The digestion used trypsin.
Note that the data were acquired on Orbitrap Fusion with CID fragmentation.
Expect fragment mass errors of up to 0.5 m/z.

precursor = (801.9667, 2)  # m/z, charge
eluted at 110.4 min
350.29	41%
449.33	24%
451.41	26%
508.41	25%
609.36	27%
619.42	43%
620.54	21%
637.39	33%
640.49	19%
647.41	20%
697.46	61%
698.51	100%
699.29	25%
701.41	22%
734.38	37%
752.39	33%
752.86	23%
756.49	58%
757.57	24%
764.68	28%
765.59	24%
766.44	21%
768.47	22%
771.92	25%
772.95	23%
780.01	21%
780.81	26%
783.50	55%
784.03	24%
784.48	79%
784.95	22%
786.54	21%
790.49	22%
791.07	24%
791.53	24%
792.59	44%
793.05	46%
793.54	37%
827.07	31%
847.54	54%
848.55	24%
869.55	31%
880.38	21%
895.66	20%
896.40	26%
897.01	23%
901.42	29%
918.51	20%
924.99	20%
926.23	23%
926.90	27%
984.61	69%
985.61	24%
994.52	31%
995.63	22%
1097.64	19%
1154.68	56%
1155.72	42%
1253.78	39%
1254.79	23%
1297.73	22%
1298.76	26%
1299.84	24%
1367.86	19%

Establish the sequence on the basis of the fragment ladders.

At charge 2+, a precursor m/z of 801.9667 gives a neutral mass of 1601.919 Da.

y series, C-terminal residue first, counted from water plus a proton (19.018):
y1 451.41: +432.39 = K(+304.21)
y2 508.41: +57.00 = G
y3 609.36: +100.95 = T
y4 756.49: +147.13 = F
y5 869.55: +113.06 = L/I
y6 984.61: +115.06 = D
y7 1097.64: +113.03 = L/I
y8 1154.68: +57.04 = G
y9 1253.78: +99.10 = V
MH+ exceeds the last y ion by 349.15, corresponding to a gap (could be W + Y, in either order)

b ladder from the N-terminus, baseline proton = 1.007:
b? 350.29: +349.28 = a gap (could be W + Y, in either order)
b? 449.33: +99.04 = V
b? 619.42: +170.09 = a gap (could be A + V, or G + L/I, in either order)
b? 734.38: +114.96 = D
b? 847.54: +113.16 = L/I
b? 994.52: +146.98 = F
The gap from the last b ion to the whole peptide (MH+, less water) is 590.40, which corresponds to residues not identified by this step

Result: [gap 349.28]VGLDLFTGK(itraq8), incomplete where a mass is shown. L is written for L/I.

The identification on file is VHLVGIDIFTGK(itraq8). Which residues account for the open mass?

349.28: VHL, 349.211 by calculation
The peptide's calculated mass is 1601.945 Da.

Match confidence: 0.99
Assignments: 984.61 y(6); 756.49 y(4); 1154.68 y(8); 847.54 b(8); 793.05 precursor-H2O++; 619.42 b(6); 1155.72 y(8) M+1; 350.29 b(3); 1253.78 y(9); 734.38 b(7); 752.39 y(11)++; 994.52 b(9); 869.55 y(5); 609.36 y(3); 451.41 y(1); 508.41 y(2); 757.57 y(4) M+1; 985.61 y(6) M+1; 449.33 b(4); 848.55 b(8) M+1; 1254.79 y(9) M+1; 995.63 b(9) M+1; 620.54 b(6) M+1; 1097.64 y(7)